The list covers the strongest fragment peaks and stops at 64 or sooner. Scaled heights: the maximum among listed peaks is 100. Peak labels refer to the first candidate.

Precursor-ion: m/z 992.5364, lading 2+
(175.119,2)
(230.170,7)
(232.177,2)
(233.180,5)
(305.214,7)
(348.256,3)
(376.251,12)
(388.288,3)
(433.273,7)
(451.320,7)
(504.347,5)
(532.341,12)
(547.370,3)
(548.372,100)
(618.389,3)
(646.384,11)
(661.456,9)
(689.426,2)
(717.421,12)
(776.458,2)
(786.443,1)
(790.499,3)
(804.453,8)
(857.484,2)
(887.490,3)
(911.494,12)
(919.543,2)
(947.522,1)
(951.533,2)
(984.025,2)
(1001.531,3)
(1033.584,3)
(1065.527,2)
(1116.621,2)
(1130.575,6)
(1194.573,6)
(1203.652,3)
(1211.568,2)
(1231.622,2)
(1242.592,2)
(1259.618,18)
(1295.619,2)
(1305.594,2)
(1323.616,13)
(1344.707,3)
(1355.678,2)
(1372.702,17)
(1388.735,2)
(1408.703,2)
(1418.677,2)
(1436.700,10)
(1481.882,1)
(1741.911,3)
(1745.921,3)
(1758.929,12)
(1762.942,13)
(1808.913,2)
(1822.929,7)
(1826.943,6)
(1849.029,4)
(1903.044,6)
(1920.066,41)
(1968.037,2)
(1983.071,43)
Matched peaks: 548.372 -> y2, 1259.618 -> b10-CH4SO, 1372.702 -> b11-CH4SO, 1323.616 -> b10, 376.251 -> b1, 717.421 -> b5, 532.341 -> b3, 646.384 -> b4, 1436.700 -> b11, 661.456 -> y3, 804.453 -> b6, 433.273 -> b2, 451.320 -> y1, 305.214 -> intact tag, 1130.575 -> b9-CH4SO, 1194.573 -> b9, 504.347 -> a3, 790.499 -> y4, 618.389 -> a4, 1001.531 -> b8-CH4SO, 348.256 -> a1, 887.490 -> b7-CH4SO, 1203.652 -> y8-CH4SO, 1033.584 -> y6, 776.458 -> a6, 919.543 -> y5, 1408.703 -> a11, 1418.677 -> b11-H2O, 689.426 -> a5, 984.025 -> prec-NH3²⁺, 1295.619 -> a10, 1065.527 -> b8, 1305.594 -> b10-H2O, 1388.735 -> y10-CH4SO, 1116.621 -> y7-CH4SO, 786.443 -> b6-H2O
Shortlist:
- (tmtpro)-AGVNASM(ox)NEEIPK(tmtpro) (prob. 0.99)
Theoretical neutral mass: 1983.0592 Da
Explained intensity: 61%
Bonds covered: 12 of 12
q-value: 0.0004
Protein match: Xin actin-binding repeat-containing protein 2 (XIRP2, A0A9F2R0K0)
Protein positions: 51-63
Organism: Python bivittatus
Precursor neutral mass: 1983.058 Da
Residues the ladder does not order: none

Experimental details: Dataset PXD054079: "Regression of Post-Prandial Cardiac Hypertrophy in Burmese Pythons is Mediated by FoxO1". Organism: Python bivittatus. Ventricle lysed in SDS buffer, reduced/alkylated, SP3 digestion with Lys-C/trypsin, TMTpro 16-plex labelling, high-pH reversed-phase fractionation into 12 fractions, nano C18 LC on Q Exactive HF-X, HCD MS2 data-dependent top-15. The digesting enzyme was trypsin. Instrument used: Q Exactive HF-X. The software merged each recognised isotope cluster into one peak at charge 1.